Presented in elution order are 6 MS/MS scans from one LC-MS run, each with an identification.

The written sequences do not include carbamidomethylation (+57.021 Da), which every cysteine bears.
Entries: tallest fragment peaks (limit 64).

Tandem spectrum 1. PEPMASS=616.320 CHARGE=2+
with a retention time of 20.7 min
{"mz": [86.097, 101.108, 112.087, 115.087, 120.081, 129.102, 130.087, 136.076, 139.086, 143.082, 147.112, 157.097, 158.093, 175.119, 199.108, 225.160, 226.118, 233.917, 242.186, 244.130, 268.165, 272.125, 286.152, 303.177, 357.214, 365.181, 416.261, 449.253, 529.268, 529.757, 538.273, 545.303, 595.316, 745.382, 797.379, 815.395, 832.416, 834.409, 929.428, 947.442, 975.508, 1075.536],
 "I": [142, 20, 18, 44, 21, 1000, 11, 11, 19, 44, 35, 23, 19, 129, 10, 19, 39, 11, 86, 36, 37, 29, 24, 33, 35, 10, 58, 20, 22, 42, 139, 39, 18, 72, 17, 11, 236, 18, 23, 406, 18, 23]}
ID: [Carbamyl]-LKDSEAELQR
Probability correct: 0.99
Close rivals: none
Explained intensity: 82% | Source protein: Septin-7 (SEPTIN7, Q16181) | Organism: Homo sapiens | Order not fixed by the main ion series: E5-A6
Fragment matches: 86.097 [Imm-L/I]; 101.108 [Imm-K]; 112.087 [Imm-R-NH3]; 129.102 [a1]; 157.097 [b1]; 158.093 [y1-NH3]; 175.119 [y1]; 244.130 [int KD]; 268.165 [b2-NH3]; 286.152 [y2-NH3]; 303.177 [y2]; 416.261 [y3]; 529.757 [y9-NH3 2+]; 538.273 [y9 2+]; 545.303 [y4]; 745.382 [y6]; 815.395 [y7-NH3]; 832.416 [y7]; 929.428 [y8-H2O]; 947.442 [y8]; 1075.536 [y9]

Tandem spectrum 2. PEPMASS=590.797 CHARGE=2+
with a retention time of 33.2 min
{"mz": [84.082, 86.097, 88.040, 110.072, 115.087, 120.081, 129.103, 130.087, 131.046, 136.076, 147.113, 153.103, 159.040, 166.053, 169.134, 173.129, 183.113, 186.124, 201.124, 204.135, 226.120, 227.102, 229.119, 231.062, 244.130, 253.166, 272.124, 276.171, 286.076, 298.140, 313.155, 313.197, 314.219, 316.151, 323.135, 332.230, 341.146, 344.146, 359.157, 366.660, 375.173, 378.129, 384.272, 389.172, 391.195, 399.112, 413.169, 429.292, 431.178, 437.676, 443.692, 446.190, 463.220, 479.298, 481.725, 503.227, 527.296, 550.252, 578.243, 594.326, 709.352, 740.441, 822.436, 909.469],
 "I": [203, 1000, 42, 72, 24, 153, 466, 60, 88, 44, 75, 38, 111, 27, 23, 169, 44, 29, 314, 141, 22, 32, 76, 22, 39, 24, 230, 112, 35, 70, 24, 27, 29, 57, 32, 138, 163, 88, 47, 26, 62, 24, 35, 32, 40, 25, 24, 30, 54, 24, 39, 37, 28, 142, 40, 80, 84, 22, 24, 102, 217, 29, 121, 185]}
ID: [Carbamyl]-DLSLDDFKGK
Probability correct: 0.99
Close rivals: none
Explained intensity: 82% | Source protein: Thioredoxin-dependent peroxide reductase, mitochondrial (PRDX3, P30048) | Organism: Homo sapiens | Order not fixed by the main ion series: none
Fragment matches: 84.082 [Imm-K-NH3]; 86.097 [Imm-L/I]; 88.040 [Imm-D]; 120.081 [Imm-F]; 129.103 [y1-H2O]; 130.087 [y1-NH3]; 131.046 [a1]; 147.113 [y1]; 159.040 [b1]; 173.129 [int LS-CO]; 183.113 [int LS-H2O]; 186.124 [y2-H2O]; 201.124 [int LS]; 204.135 [y2]; 229.119 [int LD]; 231.062 [int DD]; 244.130 [a2]; 272.124 [b2]; 276.171 [int FK]; 298.140 [int SLD-H2O]; 314.219 [y3-H2O]; 316.151 [int SLD]; 332.230 [y3]; 341.146 [b3-H2O]; 344.146 [int LDD]; 359.157 [b3]; 378.129 [int DDF]; 391.195 [int DFK]; 431.178 [int SLDD]; 479.298 [y4]; 594.326 [y5]; 709.352 [y6]; 822.436 [y7]; 909.469 [y8]

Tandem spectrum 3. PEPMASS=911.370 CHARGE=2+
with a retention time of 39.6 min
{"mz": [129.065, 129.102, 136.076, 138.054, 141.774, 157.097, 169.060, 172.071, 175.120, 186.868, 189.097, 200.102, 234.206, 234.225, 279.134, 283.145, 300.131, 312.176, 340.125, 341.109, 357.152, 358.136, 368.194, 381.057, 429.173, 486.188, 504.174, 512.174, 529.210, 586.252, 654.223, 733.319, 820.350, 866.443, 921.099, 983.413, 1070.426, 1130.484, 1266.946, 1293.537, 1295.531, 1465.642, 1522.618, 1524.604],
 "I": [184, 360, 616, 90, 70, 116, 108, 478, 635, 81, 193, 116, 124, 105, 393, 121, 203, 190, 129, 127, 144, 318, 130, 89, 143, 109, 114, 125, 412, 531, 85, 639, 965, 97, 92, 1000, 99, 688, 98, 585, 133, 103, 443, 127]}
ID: [Carbamyl]-GAQGGDYFYSFGGCHR
Probability correct: 0.99
Close rivals: none
Explained intensity: 70% | Source protein: Sulfiredoxin-1 (SRXN1, Q9BYN0) | Organism: Homo sapiens | Order not fixed by the main ion series: G1-A2, G5-D6, G13-C14
Fragment matches: 136.076 [Imm-Y]; 172.071 [b2]; 175.120 [y1]; 200.102 [int AQ]; 300.131 [b3]; 312.176 [y2]; 340.125 [b4-NH3]; 357.152 [b4]; 358.136 [int QGGD]; 512.174 [b6-NH3]; 529.210 [b6]; 586.252 [y5]; 733.319 [y6]; 820.350 [y7]; 983.413 [y8]; 1130.484 [y9]; 1293.537 [b12]; 1522.618 [y13]

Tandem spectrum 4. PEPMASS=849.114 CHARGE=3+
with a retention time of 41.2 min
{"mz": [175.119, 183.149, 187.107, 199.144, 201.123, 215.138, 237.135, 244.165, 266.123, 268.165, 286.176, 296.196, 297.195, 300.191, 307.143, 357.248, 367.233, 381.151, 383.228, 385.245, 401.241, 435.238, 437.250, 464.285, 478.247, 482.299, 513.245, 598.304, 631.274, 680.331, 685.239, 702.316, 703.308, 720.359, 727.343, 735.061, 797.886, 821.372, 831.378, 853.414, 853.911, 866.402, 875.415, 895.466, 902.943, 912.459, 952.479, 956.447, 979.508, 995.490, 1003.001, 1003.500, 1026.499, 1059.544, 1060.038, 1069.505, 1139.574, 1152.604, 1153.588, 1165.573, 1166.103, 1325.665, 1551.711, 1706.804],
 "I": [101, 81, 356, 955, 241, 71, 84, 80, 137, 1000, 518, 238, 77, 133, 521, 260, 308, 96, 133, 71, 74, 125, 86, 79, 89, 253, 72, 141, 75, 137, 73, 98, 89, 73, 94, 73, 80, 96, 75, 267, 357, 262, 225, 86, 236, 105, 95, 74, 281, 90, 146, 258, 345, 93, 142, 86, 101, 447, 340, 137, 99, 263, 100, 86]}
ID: [Carbamyl]-VVSVLTVVHQDWLNGKEYKCK
Probability correct: 0.99
Close rivals: none
Explained intensity: 47% | Source protein: Immunoglobulin heavy constant gamma 2 (IGHG2, P01859) | Organism: Homo sapiens | Order not fixed by the main ion series: V1-V2, S3-V4, H9-D11, W12-L13, G15-K16, C20-K21
Fragment matches: 268.165 [int VSV-H2O]; 286.176 [int VSV]; 300.191 [int SVL]; 307.143 [y2]; 381.151 [int HQD]; 401.241 [int SVLT]; 435.238 [y3]; 437.250 [int TVVH]; 598.304 [y4]; 727.343 [y5]; 853.414 [y13 2+]; 853.911 [y13 2+ M+1]; 902.943 [y14 2+]; 912.459 [y7]; 952.479 [y15 2+]; 1003.001 [y16 2+]; 1003.500 [y16 2+ M+1]; 1026.499 [y8]; 1059.544 [y17 2+]; 1060.038 [y17 2+ M+1]; 1152.604 [y19 2+]; 1325.665 [y10]; 1551.711 [y12-NH3]

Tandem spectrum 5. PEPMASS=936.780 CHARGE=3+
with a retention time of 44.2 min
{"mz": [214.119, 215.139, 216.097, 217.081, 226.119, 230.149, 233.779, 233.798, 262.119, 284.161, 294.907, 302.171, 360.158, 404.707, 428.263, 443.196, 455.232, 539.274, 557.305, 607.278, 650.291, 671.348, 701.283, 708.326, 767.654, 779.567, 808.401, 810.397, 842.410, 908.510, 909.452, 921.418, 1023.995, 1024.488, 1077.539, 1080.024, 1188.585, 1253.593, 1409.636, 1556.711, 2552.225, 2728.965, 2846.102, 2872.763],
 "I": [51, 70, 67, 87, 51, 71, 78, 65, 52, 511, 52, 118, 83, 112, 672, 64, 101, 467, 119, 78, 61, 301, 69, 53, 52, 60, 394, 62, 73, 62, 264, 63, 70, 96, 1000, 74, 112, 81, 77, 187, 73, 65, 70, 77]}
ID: STLMDTLFNTKFESDPATHNEPGVR picked at isotope +1
Probability correct: 0.85
Close rivals: anything else (confidence 0.15)
Explained intensity: 70% | Source protein: Septin-11 (SEPTIN11, Q9NVA2) | Organism: Homo sapiens | Order not fixed by the main ion series: S1-L3, M4-T6, L7-T10, K11-D15, P16-A17, P22-R25
Fragment matches: 215.139 [int TL]; 216.097 [int NT]; 217.081 [int DT]; 230.149 [int TK]; 262.119 [int FN]; 284.161 [b3-H2O]; 302.171 [b3]; 360.158 [int LMD]; 404.707 [y7 2+]; 428.263 [y4]; 455.232 [y8 2+]; 539.274 [y10 2+]; 557.305 [y5]; 650.291 [int PATHNE]; 671.348 [y6]; 808.401 [y7]; 842.410 [y15 2+]; 1077.539 [y10]; 1080.024 [y19 2+]; 1253.593 [y22 2+]

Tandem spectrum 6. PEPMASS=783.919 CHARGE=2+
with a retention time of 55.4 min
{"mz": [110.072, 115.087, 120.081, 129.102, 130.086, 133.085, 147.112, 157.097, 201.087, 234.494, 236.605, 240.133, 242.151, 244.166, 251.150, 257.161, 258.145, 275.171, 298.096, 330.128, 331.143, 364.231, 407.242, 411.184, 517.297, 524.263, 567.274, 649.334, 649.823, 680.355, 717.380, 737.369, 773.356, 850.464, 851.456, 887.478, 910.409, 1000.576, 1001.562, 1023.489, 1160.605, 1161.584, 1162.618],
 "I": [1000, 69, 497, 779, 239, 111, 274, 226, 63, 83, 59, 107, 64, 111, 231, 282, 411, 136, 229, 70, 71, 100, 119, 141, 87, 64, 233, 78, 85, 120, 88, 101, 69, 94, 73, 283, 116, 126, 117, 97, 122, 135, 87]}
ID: [Carbamyl]-ILHCLGLAEEIQK
Probability correct: 0.99
Close rivals: none
Explained intensity: 77% | Source protein: Biliverdin reductase A (BLVRA, P53004) | Organism: Homo sapiens | Order not fixed by the main ion series: A8-E9, E10-I11
Fragment matches: 110.072 [Imm-H]; 129.102 [a1]; 130.086 [y1-NH3]; 147.112 [y1]; 157.097 [b1]; 201.087 [int AE]; 242.151 [int IQ]; 251.150 [int LH]; 257.161 [y2-H2O]; 258.145 [y2-NH3]; 275.171 [y2]; 298.096 [int HC]; 330.128 [int AEE]; 331.143 [int CLG]; 407.242 [b3]; 411.184 [int LHC]; 517.297 [y4]; 524.263 [int LHCL]; 567.274 [b4]; 649.334 [y11 2+]; 680.355 [b5]; 717.380 [y6]; 737.369 [b6]; 850.464 [b7]; 887.478 [y8]; 1000.576 [y9]; 1160.605 [y10]; 1161.584 [b10-H2O]

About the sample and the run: The sample was obtained from Homo sapiens. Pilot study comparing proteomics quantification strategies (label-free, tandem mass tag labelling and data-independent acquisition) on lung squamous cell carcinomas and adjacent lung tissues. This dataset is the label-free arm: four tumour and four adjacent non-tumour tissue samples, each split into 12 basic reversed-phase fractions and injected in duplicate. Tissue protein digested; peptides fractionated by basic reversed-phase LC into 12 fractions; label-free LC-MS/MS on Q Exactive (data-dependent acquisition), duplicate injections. Recorded for this sample: material: lung tissue; clinical group: adjacent non-tumor lung; method: label-free LC-MS/MS, Q Exactive, basic reversed-phase fractionation; fraction: bRPLC fraction 08. The peptides result from digestion with trypsin. Ions fragmented via HCD.